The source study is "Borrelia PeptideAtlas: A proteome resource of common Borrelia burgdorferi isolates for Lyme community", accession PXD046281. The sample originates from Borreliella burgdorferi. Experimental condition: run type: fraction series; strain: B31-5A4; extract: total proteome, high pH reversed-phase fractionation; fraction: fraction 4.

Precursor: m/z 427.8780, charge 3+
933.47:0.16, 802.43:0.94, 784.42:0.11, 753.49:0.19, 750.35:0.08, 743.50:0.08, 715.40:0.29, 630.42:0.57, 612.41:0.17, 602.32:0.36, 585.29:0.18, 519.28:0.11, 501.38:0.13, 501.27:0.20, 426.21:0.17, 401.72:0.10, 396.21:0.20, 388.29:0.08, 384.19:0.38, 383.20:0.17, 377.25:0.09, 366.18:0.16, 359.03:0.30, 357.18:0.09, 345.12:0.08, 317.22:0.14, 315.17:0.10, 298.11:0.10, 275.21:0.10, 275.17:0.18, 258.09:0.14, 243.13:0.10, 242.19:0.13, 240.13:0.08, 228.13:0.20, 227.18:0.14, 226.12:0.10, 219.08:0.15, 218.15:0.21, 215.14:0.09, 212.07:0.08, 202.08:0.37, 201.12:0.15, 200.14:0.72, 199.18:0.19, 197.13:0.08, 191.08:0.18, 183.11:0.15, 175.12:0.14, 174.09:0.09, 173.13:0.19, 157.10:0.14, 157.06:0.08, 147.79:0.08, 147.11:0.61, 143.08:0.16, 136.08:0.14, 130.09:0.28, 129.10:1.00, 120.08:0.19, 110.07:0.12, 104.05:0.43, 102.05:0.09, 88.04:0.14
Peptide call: unknown
Observed mass: 1280.612 Da